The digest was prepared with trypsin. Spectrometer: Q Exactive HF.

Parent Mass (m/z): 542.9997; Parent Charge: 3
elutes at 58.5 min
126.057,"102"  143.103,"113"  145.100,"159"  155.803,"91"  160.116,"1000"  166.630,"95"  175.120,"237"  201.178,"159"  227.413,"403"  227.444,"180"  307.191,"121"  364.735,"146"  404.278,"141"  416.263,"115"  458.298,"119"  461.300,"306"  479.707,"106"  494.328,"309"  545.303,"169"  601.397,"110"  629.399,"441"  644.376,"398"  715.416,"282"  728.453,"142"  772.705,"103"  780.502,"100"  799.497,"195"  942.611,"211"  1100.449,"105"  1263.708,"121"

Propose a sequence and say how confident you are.
(itraq8)-VGPAVALAVEALGR, 0.99

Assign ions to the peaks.
175.12 is y1 +R, 416.26 is y4 +ALG, 545.30 is y5 +E, 644.38 is y6 +V, 715.42 is y7 +A, 404.28 is b1 +(itraq8)-V, 461.30 is b2 +G, 629.40 is b4 +PA, 728.45 is b5 +V, 799.50 is b6 +A, 601.40 is a4

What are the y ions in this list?
y1, y4, y5, y6 and y7.

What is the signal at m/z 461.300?
The ion at m/z 461.300 is b2, corresponding to the first 2 residues (VG), charge 1+.